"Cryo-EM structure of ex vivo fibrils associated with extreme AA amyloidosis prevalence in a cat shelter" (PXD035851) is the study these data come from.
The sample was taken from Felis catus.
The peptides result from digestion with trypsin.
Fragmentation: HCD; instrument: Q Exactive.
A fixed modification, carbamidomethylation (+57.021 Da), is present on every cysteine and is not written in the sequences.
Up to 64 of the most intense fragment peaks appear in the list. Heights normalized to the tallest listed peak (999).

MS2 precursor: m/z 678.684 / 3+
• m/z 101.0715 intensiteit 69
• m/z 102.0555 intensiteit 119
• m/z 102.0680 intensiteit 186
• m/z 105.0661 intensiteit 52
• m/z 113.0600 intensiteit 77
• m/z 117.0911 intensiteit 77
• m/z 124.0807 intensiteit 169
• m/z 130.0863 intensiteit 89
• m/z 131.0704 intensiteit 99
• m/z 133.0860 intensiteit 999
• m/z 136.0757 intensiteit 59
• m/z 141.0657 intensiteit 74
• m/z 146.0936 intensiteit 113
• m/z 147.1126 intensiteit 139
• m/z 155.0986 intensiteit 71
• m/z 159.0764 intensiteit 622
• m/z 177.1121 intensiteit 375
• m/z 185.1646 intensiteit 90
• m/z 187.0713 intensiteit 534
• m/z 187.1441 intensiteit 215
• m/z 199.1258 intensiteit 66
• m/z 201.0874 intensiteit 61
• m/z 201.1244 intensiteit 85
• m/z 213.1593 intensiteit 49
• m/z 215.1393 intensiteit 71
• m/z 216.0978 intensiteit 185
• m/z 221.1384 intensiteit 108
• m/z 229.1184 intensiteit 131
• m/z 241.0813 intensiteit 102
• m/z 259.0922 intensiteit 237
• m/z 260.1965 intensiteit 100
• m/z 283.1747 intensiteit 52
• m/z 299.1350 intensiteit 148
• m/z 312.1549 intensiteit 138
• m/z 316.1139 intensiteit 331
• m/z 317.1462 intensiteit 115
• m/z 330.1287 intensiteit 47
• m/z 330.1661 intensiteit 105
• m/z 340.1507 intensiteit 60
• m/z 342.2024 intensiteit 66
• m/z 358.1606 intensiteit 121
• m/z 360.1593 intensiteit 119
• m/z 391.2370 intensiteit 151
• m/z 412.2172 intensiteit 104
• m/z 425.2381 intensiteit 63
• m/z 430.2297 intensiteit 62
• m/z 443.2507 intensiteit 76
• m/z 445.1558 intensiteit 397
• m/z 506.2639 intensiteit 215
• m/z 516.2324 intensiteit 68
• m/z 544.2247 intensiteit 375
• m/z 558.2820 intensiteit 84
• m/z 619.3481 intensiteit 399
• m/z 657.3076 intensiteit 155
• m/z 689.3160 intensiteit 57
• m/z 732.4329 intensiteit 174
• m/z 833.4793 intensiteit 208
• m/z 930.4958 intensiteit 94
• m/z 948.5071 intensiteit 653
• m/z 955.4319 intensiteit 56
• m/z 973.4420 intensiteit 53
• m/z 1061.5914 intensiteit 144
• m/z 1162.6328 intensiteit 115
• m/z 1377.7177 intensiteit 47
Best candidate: DAEEVISQTIDTIIDMIK [0.99]
Modified residues: none
Explained intensity: 72%
Source protein: VWFA domain-containing protein (COL6A1, A0ABI8AFY4)
Location: 223-240
Taxon: Felis catus
Residues whose order the peaks leave open: D1-A2, S7-Q8
Ion assignments:
948.51	y8
159.08	a2
187.07	b2
619.35	y5
445.16	b4
544.22	b5
316.11	b3
259.09	internal EE
187.14	internal TI-CO
506.26	y4
833.48	y7
216.10	internal SQ
732.43	y6
657.31	b6
391.24	y3
299.14	internal SQT-H2O
1061.59	y9
147.11	y1
312.15	internal TID-H2O
229.12	internal EV
358.16	internal EEV
360.16	internal IDM
102.06	imm E
317.15	internal SQT
1162.63	y10
330.17	internal TID
241.08	internal EE-H2O
260.20	y2
930.50	y8-H2O
185.16	internal VI-CO
130.09	y1-NH3
201.12	internal IS
443.25	internal IDTI
215.14	internal TI
101.07	imm Q
516.23	a5
342.20	internal EVI
430.23	internal ISQT
201.09	internal AE
340.15	internal EEV-H2O
955.43	b9-H2O
973.44	b9
213.16	internal VI
1377.72	y12
330.13	internal AEE